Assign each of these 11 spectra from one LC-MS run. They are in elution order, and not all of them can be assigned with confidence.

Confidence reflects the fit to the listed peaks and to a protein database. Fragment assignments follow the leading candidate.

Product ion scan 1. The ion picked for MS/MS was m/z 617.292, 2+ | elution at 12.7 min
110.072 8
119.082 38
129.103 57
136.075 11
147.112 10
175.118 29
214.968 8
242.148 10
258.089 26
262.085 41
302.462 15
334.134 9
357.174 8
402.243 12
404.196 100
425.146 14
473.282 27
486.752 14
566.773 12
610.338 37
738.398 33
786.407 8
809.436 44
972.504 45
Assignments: 175.118 is y1 +R | 402.243 is y3 +QV | 473.282 is y4 +A | 610.338 is y5 +H | 738.398 is y6 +Q | 809.436 is y7 +A | 972.504 is y8 +Y | 486.752 is y8++ | 566.773 is y9++ +C(cam) | 262.085 is b2 +TC(cam) | 425.146 is b3 +Y | 110.072 is imm(H) | 136.075 is imm(Y)
Top candidate: TC(cam)YAQHAQVR
Conf.: confident
Modifications: carbamidomethylation on C2
Taxon: Nasonia vitripennis
Order not shown by the fragments: Q8-V9

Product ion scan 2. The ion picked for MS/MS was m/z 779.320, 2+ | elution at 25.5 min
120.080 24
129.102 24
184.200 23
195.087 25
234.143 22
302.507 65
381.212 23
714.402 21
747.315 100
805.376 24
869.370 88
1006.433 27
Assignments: 234.143 is y2 +SK | 381.212 is y3 +F | 869.370 is y7 | 1006.433 is y8 +H | 129.102 is y1-H2O | 805.376 is y7-CH4SO | 120.080 is imm(F)
Top candidate: FM(ox)EQHPEM(ox)DFSK
Conf.: probable
Modifications: oxidation on M2 and oxidation on M8
Taxon: Nasonia vitripennis
Order not shown by the fragments: F1-Q4, P6-D9, S11-K12

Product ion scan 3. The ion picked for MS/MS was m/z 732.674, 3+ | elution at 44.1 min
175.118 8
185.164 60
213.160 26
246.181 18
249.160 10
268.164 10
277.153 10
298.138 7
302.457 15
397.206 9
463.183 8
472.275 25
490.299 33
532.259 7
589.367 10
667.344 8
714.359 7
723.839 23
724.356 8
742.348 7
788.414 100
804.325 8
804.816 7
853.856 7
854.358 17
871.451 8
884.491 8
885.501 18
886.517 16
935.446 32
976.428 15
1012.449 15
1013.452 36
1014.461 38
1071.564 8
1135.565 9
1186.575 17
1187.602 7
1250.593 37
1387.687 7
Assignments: 246.181 is y2 +VK | 490.299 is y4 +PF | 589.367 is y5 +V | 804.325 is b13++ | 853.856 is b14++ +V
Top candidate: KYEDIC(cam)PSTHNM(ox)DVPFVK
Conf.: possible

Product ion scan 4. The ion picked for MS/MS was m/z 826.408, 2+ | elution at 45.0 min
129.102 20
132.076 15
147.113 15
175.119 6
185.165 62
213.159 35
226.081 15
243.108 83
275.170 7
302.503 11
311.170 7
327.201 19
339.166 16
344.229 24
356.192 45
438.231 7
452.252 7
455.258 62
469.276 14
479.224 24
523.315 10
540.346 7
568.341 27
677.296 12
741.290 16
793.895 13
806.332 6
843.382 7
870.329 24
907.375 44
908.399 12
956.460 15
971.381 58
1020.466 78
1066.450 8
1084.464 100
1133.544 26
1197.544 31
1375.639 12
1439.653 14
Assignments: 147.113 is y1 +K | 275.170 is y3 +GA | 479.224 is y5 +GM(ox) | 741.290 is y7 +M(ox)D | 870.329 is y8 +E | 971.381 is y9 +T | 1084.464 is y10 +L | 1197.544 is y11 +I | 1439.653 is y13 +NQ | 213.159 is b2 +VI | 327.201 is b3 +N | 455.258 is b4 +Q | 568.341 is b5 +I | 129.102 is y1-H2O | 806.332 is y8-CH4SO | 907.375 is y9-CH4SO | 1020.466 is y10-CH4SO | 1066.450 is y10-H2O | 1133.544 is y11-CH4SO | 1375.639 is y13-CH4SO | 438.231 is b4-NH3 | 185.165 is a2 | 540.346 is a5 | 243.108 is int. NQ | 356.192 is int. INQ | 469.276 is int. INQI
Top candidate: VINQILTEM(ox)DGM(ox)GAK
Conf.: confident
Modifications: oxidation on M9 and oxidation on M12
Taxon: Nasonia vitripennis
Order not shown by the fragments: V1-I2, M9-D10, G11-M12, G13-A14

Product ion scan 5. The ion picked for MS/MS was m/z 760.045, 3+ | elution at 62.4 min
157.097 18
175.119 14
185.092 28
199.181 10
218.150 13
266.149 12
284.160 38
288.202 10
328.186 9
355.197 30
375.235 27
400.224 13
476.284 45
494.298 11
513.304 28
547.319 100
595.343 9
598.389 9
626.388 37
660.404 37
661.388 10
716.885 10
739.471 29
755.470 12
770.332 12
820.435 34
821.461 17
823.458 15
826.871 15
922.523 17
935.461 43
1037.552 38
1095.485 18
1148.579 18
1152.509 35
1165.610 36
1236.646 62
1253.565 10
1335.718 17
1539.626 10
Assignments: 175.119 is y1 +R | 288.202 is y2 +L | 375.235 is y3 +S | 476.284 is y4 +T | 547.319 is y5 +A | 660.404 is y6 +I | 820.435 is y7 +C(cam) | 935.461 is y8 +D | 1095.485 is y9 +C(cam) | 1152.509 is y10 +G | 1253.565 is y11 +T | 770.332 is y15++ | 826.871 is y16++ +I | 400.224 is b4 | 513.304 is b5 +I | 626.388 is b6 +I | 739.471 is b7 +I | 1165.610 is b13-H2O | 598.389 is a6 | 328.186 is int. DVI
Top candidate: GKDVIIIGGGDTGC(cam)DC(cam)IATSLR
Conf.: confident
Modifications: carbamidomethylation on C14 and carbamidomethylation on C16
Order not shown by the fragments: G1-V4, G8-D11
Likely co-fragmented peptide: SPVAQDVDLTYIAK/2 at m/z 760.40, with 185.092 is b2 | 218.150 is y2 | 284.160 is b3 | 355.197 is b4 | 494.298 is y4 | 595.343 is y5 | 823.458 is y7 | 922.523 is y8 | 1037.552 is y9 | 1236.646 is y11 | 1335.718 is y12

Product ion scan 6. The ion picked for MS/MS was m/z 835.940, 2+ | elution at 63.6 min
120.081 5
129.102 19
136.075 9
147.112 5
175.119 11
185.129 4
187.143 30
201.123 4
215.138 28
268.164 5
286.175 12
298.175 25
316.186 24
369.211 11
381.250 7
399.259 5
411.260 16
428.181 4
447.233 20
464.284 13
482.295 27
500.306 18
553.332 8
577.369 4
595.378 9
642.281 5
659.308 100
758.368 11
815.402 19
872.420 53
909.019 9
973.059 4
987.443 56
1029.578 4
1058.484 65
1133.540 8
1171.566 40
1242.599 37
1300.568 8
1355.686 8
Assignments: 175.119 is y1 +R | 447.233 is y4 +NTG | 659.308 is y6 +PD | 815.402 is y8 +GV | 872.420 is y9 +G | 987.443 is y10 +D | 1058.484 is y11 +A | 1171.566 is y12 +L | 1242.599 is y13 +A | 1355.686 is y14 +I | 215.138 is b2 +TI | 316.186 is b3 +T | 500.306 is b5 +IA | 642.281 is y6-NH3 | 298.175 is b3-H2O | 411.260 is b4-H2O | 482.295 is b5-H2O | 595.378 is b6-H2O | 187.143 is a2 | 185.129 is int. IA | 268.164 is int. TIA-H2O | 286.175 is int. TIA | 399.259 is int. ITIA
Top candidate: TITIALADGGVPDNTGR
Conf.: confident
Modifications: none
Taxon: Nasonia vitripennis
Order not shown by the fragments: T1-I2, G10-V11, P12-D13, N14-G16

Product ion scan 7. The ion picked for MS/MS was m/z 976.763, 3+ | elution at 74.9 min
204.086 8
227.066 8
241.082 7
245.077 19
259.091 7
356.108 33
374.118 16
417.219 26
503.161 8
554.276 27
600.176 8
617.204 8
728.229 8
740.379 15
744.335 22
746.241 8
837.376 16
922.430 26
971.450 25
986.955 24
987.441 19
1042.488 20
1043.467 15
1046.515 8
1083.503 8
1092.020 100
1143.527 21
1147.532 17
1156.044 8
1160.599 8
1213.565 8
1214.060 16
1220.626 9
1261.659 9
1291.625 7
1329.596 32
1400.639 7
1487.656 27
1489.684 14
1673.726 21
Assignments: 417.219 is y4 | 554.276 is y5 +H | 740.379 is y7 +SV | 971.450 is y9 +C(cam)A | 1042.488 is y10 +A | 1143.527 is y11 +T | 1329.596 is y13 +GE | 1400.639 is y14 +A | 1487.656 is y15 +S | 744.335 is y15++ | 1673.726 is y16 +W | 837.376 is y16++ | 922.430 is y18++ +GL | 986.955 is y19++ +E | 1092.020 is y21++ +PI | 1156.044 is y22++ +Q | 1213.565 is y23++ +D | 245.077 is b2 +ED | 374.118 is b3 +E | 503.161 is b4 +E | 746.241 is b6 +DQ | 1083.503 is y21-NH3++ | 1147.532 is y22-NH3++ | 227.066 is b2-H2O | 356.108 is b3-H2O | 600.176 is b5-H2O | 728.229 is b6-H2O | 241.082 is int. EE-H2O | 259.091 is int. EE | 1214.060 is y23++ isotope
Top candidate: EDEEDQPIEGLWSAGETAC(cam)ASVHGANR
Conf.: confident
Modifications: carbamidomethylation on C19
Taxon: Nasonia vitripennis
Order not shown by the fragments: E1-D2, P7-I8, G10-L11, G15-E16, C19-A20, S21-V22, G24-R27

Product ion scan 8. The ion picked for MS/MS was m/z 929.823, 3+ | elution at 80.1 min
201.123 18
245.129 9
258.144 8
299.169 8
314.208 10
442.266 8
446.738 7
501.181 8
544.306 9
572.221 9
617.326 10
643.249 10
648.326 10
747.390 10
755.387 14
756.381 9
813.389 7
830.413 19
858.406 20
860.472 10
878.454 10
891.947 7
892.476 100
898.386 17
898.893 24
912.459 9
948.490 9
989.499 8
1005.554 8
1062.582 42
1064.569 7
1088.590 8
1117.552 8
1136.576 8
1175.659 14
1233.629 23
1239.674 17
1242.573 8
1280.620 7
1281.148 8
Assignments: 892.476 is y8 | 446.738 is y8++ | 1005.554 is y9 +I | 1062.582 is y10 +G | 1175.659 is y11 +L | 1280.620 is y23++ | 442.266 is b4 | 878.454 is b8 | 891.947 is b16++ | 948.490 is b17++ +I | 201.123 is y2-NH3 | 1233.629 is b22-NH3++ | 245.129 is int. PF | 258.144 is int. KE | 299.169 is int. QLG
Top candidate: KVVDYTTAKEYADQLGIPFLETSAK
Conf.: probable
Modifications: none
Taxon: Nasonia vitripennis
Order not shown by the fragments: K1-V2, V3-D4, Y5-A8, K9-Q14, P18-K25

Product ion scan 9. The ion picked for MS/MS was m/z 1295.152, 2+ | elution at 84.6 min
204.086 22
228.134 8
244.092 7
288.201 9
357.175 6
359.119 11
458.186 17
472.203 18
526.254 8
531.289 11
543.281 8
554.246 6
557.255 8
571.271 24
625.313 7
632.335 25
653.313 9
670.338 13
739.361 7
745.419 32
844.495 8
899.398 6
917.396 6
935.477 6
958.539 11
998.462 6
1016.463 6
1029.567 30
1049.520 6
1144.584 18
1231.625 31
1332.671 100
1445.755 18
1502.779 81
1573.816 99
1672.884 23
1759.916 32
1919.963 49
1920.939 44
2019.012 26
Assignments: 288.201 is y2 +LR | 531.289 is y4 +NE | 632.335 is y5 +T | 745.419 is y6 +L | 844.495 is y7 +V | 1029.567 is y9 +AN | 1144.584 is y10 +D | 1231.625 is y11 +S | 1332.671 is y12 +T | 1445.755 is y13 +I | 1502.779 is y14 +G | 1573.816 is y15 +A | 1672.884 is y16 +V | 1759.916 is y17 +S | 2019.012 is y19 +VC(cam) | 228.134 is b2 +LN | 357.175 is b3 +E | 472.203 is b4 +D | 571.271 is b5 +V | 670.338 is b6 +V | 917.396 is b8 +C(cam)S | 1016.463 is b9 +V | 554.246 is b5-NH3 | 653.313 is b6-NH3 | 899.398 is b8-H2O | 998.462 is b9-H2O | 244.092 is int. NE | 359.119 is int. NED | 458.186 is int. NEDV
Top candidate: LNEDVVC(cam)SVAGITSDANVLTNELR
Conf.: probable
Modifications: carbamidomethylation on C7
Taxon: Nasonia vitripennis
Order not shown by the fragments: L1-N2, A16-N17, N21-E22, L23-R24

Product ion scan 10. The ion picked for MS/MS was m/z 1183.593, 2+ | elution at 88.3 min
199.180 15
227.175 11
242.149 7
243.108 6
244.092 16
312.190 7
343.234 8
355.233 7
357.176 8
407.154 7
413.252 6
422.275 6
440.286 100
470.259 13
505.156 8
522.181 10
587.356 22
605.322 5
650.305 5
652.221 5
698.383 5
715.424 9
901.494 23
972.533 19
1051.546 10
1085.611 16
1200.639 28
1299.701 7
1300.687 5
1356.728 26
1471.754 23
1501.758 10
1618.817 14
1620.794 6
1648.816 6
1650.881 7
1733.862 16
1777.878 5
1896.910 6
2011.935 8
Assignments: 343.234 is y3 +PVK | 440.286 is y4 +P | 587.356 is y5 +F | 901.494 is y7 +WQ | 972.533 is y8 +A | 1085.611 is y9 +L | 1200.639 is y10 +D | 1299.701 is y11 +V | 1356.728 is y12 +G | 1471.754 is y13 +D | 1618.817 is y14 +F | 1733.862 is y15 +D | 1896.910 is y16 +Y | 2011.935 is y17 +D | 227.175 is b2 +LL | 355.233 is b3 +Q | 470.259 is b4 +D | 422.275 is y4-H2O | 698.383 is y6-NH3 | 199.180 is a2 | 242.149 is int. LQ | 244.092 is int. QD | 357.176 is int. LQD | 407.154 is int. QDY | 522.181 is int. QDYD
Top candidate: LLQDYDFDGVDLAWQFPPVK
Conf.: confident
Modifications: none
Taxon: Nasonia vitripennis
Order not shown by the fragments: W14-Q15, P18-K20

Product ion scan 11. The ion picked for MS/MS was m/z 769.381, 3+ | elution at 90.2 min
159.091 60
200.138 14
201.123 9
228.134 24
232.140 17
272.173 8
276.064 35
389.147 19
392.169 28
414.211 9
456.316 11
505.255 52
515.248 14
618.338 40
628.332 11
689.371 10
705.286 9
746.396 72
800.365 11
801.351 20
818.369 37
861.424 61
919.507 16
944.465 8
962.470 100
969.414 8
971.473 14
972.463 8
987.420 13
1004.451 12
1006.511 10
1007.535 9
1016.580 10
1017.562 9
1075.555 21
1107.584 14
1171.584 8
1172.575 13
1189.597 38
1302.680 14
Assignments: 232.140 is y2 +GR | 392.169 is y3 +C(cam) | 505.255 is y4 +L | 618.338 is y5 +I | 689.371 is y6 +A | 746.396 is y7 +G | 861.424 is y8 +D | 962.470 is y9 +T | 1075.555 is y10 +L | 1189.597 is y11 +N | 1302.680 is y12 +L | 276.064 is b2 +C(cam)D | 389.147 is b3 +L | 705.286 is b6 +TTN | 818.369 is b7 +L | 1004.451 is b8 +W | 944.465 is y9-H2O | 1171.584 is y11-H2O | 1172.575 is y11-NH3 | 800.365 is b7-H2O | 987.420 is b8-NH3 | 200.138 is int. NL-CO | 228.134 is int. NL | 414.211 is int. NLW | 159.091 is imm(W)
Top candidate: C(cam)DLTTNLWLNLTDGAILC(cam)GR
Conf.: confident
Modifications: carbamidomethylation on C1 and carbamidomethylation on C18
Taxon: Nasonia vitripennis
Order not shown by the fragments: C1-D2, T4-N6, G19-R20

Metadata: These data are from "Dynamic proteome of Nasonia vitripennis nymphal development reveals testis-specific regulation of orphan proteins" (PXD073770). The sample analysed here came from Nasonia vitripennis. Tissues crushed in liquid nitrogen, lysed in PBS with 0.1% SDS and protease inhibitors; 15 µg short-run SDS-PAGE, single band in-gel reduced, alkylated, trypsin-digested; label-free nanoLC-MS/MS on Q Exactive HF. The peptides result from digestion with trypsin. The measurements were made on Q Exactive HF.